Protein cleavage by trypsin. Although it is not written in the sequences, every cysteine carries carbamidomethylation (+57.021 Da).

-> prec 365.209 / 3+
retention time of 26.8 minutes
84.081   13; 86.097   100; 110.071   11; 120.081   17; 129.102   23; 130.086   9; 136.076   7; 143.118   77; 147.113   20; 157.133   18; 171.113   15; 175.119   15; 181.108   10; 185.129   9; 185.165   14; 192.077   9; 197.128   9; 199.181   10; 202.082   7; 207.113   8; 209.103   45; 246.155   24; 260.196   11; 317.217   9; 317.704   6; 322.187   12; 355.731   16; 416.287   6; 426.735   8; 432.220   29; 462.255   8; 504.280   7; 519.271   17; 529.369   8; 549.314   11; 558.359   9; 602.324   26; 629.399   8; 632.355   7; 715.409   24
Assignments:
175.119: y1
246.155: y2
432.220: y4
602.324: y6
715.409: y7
426.735: y8++
462.255: y9++
171.113: b2
549.314: b6
143.118: a2
157.133: internal IA-CO
181.108: internal AH-CO
185.129: internal IA
209.103: internal AH
322.187: internal IAH
86.097: Imm-L/I
110.071: Imm-H
Candidate: GIAHIGIGEAR [0.99]
Modifications: none
Intensity explained: 64%
Order not shown by the fragments: G1-I2, G8-E9